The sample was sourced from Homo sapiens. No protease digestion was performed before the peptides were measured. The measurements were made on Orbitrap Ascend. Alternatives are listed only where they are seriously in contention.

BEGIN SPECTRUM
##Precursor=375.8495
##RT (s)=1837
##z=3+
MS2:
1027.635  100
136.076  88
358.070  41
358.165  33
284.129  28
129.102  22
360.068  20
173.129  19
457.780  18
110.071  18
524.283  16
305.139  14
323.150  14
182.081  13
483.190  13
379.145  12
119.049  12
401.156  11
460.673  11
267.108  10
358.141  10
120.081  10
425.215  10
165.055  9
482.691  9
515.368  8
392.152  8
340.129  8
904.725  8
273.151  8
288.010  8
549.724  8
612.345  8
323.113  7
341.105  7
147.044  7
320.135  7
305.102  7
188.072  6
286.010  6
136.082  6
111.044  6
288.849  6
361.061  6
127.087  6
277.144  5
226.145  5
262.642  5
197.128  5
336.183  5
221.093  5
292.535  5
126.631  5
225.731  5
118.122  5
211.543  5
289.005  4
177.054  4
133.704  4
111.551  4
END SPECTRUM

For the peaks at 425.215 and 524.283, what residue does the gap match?
Subtraction gives 99.068, which matches the residue mass of valine (V) (99.068).

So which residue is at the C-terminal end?
Tyrosine (Y)

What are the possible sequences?
HEATYVRSY
Estimated probability: 0.98

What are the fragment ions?
110.071 = immonium H; 136.076 = immonium Y; 182.081 = y1; 262.642 = y4++; 267.108 = b2; 320.135 = b3-H2O; 425.215 = y3; 524.283 = y4

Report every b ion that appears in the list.
b2.

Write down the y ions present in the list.
y1, y3 and y4.